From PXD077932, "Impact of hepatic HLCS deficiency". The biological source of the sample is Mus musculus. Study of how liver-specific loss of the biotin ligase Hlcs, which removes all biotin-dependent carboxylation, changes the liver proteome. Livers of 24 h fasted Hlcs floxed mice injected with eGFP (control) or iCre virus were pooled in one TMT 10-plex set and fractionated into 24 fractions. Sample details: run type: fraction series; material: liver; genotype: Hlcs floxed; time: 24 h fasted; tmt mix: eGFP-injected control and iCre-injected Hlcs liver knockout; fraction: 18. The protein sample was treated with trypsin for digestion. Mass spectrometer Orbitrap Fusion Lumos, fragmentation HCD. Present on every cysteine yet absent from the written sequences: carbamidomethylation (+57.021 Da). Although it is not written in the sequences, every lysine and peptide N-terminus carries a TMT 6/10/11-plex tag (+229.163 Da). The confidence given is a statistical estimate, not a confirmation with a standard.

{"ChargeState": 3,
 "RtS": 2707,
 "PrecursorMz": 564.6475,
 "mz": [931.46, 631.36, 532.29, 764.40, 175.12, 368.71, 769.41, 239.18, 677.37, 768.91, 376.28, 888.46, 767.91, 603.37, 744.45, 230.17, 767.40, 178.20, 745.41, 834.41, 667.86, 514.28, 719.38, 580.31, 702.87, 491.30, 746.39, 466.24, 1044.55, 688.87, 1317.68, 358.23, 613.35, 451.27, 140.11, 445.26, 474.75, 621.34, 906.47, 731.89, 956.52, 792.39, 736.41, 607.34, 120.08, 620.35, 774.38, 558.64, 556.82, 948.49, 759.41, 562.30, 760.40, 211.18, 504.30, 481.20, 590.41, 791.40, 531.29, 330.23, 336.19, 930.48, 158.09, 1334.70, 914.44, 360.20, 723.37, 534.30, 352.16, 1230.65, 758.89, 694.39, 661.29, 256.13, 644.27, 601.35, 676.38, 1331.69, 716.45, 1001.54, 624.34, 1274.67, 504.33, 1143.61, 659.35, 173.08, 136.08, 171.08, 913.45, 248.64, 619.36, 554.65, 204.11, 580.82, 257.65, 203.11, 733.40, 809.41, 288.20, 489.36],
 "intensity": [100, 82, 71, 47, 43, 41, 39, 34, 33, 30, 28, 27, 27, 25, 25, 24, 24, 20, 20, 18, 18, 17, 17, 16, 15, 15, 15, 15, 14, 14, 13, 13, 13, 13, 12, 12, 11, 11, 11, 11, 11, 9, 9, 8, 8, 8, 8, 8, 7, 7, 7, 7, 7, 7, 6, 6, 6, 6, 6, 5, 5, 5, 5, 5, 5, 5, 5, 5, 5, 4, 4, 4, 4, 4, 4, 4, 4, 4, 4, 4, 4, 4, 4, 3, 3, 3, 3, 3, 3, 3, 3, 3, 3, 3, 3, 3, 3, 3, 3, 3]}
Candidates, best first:
* QSSVIPDREYLR - near certain
Modifications: only the fixed ones
Intensity explained: 57%
Backbone bonds with an ion: 10 of 11
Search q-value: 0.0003
Protein: Pyridoxine-5'-phosphate oxidase (Pnpo, Q91XF0)
Precursor neutral mass: 1690.921 Da
Peak identities: 931.46: y(7)-NH3, 631.36: b(4), 532.29: b(3), 175.12: y(1), 368.71: y(5)²⁺, 603.37: a(4), 744.45: b(5), 230.17: cleaved tag, 834.41: y(6)-NH3, 667.86: y(11)²⁺, 514.28: b(3)-H2O, 719.38: y(5)-NH3, 580.31: y(4), 702.87: b(10)²⁺, 466.24: y(7)-NH3²⁺, 1044.55: y(8)-NH3, 1317.68: y(11)-NH3, 358.23: b(1), 613.35: b(4)-H2O, 451.27: y(3), 445.26: b(2), 474.75: y(7)²⁺, 621.34: b(9)²⁺, 956.52: b(7), 736.41: y(5), 774.38: internal-PDREYL, 558.64: parent-H2O³⁺, 556.82: b(8)²⁺, 948.49: y(7), 759.41: b(11)²⁺, 562.30: y(4)-H2O, 504.30: a(3), 531.29: y(8)²⁺, 330.23: a(1), 930.48: y(7)-H2O, 158.09: y(1)-NH3, 1334.70: y(11), 360.20: y(5)-NH3²⁺, 1230.65: y(10)-NH3, 661.29: internal-PDREY, 716.45: a(5), 624.34: y(10)²⁺, 1143.61: y(9)-NH3, 136.08: immonium Y, 580.82: y(9)²⁺, 288.20: y(2)